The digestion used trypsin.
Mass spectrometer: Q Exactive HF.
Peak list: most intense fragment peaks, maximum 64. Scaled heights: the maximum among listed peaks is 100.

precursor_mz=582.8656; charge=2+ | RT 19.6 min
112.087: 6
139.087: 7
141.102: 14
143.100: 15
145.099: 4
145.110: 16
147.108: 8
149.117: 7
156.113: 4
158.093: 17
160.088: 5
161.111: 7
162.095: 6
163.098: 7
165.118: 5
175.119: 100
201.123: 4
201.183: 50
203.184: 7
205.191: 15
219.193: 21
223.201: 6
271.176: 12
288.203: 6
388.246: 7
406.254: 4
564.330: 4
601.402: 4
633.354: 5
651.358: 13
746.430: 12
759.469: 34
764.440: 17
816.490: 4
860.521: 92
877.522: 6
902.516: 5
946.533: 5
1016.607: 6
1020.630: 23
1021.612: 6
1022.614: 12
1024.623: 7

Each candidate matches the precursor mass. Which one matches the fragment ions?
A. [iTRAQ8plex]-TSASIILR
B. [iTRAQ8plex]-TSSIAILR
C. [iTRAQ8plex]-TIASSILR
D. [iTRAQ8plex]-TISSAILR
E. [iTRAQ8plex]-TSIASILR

Choose A, [iTRAQ8plex]-TSASIILR.

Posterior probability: 99%
What each peak is: 112.087 = immonium R-NH3, 158.093 = y1-NH3, 175.119 = y1, 271.176 = y2-NH3, 288.203 = y2, 406.254 = b1, 564.330 = b3, 601.402 = y5, 633.354 = b4-H2O, 651.358 = b4, 746.430 = b5-H2O, 759.469 = y7, 764.440 = b5, 877.522 = b6